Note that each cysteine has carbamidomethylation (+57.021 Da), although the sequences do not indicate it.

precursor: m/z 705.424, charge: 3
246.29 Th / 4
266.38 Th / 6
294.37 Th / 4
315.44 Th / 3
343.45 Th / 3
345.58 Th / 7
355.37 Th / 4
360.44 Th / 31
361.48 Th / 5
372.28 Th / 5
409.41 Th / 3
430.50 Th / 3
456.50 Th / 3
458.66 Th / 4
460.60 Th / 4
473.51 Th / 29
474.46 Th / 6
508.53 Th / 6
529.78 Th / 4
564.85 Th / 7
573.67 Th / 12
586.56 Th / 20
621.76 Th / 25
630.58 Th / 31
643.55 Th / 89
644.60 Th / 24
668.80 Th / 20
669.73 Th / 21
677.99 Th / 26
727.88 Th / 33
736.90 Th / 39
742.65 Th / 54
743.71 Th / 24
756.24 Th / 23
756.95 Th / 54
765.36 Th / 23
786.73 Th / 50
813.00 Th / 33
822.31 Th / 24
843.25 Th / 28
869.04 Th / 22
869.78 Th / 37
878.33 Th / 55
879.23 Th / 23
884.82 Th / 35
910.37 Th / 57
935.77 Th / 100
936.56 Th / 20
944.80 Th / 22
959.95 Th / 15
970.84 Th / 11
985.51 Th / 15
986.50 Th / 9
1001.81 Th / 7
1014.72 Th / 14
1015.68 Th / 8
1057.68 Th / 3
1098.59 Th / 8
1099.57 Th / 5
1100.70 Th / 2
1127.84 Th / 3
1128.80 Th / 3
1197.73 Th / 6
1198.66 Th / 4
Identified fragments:
m/z 246.29: y2+
m/z 360.44: y3+
m/z 473.51: y4+
m/z 586.56: y5+
m/z 643.55: y6+
m/z 742.65: y7+
m/z 944.80: y17++
m/z 736.90: b13++
m/z 765.36: b14++
m/z 878.33: b16++
m/z 970.84: b18++
m/z 456.50: y4-NH3+
m/z 621.76: b11-H2O++
m/z 677.99: b12-H2O++
m/z 727.88: b13-H2O++
m/z 756.24: b14-H2O++
m/z 361.48: y3+ isotope
m/z 474.46: y4+ isotope
m/z 644.60: y6+ isotope
m/z 743.71: y7+ isotope
Ranking:
1. LLPEKLTVYTTLVGLLNAR	99%
Formula: C98H168N24O27
Monoisotopic mass: 2113.2511 Da
Intensity explained: 43%
Cleavages seen: 8 of 18
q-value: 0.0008
From protein: Nuclear cap-binding protein subunit 1 (NCBP1, Q5ZJZ6)
Position in protein: 80-98
Protein's organism: Gallus gallus
Precursor neutral mass: 2113.250 Da

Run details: Taxon: Gallus gallus. SILAC labelling (Arg10, Lys8), chromosome scaffold isolation; LC-MS/MS on LTQ Orbitrap Velos with CID and ion trap MS2. Cleavage enzyme: trypsin. The instrument was LTQ Orbitrap Velos. Fragment masses are of low resolution, good to about 0.5 m/z.